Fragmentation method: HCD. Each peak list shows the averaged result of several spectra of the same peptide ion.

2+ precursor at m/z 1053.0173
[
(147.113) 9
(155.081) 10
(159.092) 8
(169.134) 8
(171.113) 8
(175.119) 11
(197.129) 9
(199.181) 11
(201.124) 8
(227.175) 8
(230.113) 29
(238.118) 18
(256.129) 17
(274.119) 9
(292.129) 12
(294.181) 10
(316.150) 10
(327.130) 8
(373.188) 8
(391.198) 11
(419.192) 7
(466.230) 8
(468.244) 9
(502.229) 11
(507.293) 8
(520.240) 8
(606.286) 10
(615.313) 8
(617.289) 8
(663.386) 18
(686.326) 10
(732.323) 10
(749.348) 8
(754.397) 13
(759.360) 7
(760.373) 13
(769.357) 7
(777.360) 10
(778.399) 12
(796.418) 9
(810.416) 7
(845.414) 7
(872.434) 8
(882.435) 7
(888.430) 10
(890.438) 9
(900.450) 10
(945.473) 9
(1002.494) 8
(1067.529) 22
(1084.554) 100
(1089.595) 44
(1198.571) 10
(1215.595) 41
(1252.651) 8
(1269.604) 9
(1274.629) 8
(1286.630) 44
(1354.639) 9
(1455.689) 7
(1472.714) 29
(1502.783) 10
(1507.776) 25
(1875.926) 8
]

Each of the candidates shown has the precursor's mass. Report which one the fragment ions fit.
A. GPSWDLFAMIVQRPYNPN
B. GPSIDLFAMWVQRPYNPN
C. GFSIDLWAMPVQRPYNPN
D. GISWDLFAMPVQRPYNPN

Result: C, GFSIDLWAMPVQRPYNPN.

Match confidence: 99%
Identified fragments: y9 at 1084.55, y11 at 1286.63, y10 at 1215.60, y2 at 230.11, y12 at 1472.71, y9-NH3 at 1067.53, y6 at 760.37, b3 at 292.13, b5-H2O at 502.23, y10-NH3 at 1198.57, y7 at 888.43, internal-SID at 316.15, y11-NH3 at 1269.60, b8 at 890.44, b3-H2O at 274.12, internal-PV at 197.13, internal-PV-CO at 169.13, y3-NH3 at 327.13, imm. W at 159.09, b8-H2O at 872.43, b6-H2O at 615.31, internal-SI at 201.12, b5 at 520.24, b16 at 1875.93, y12-NH3 at 1455.69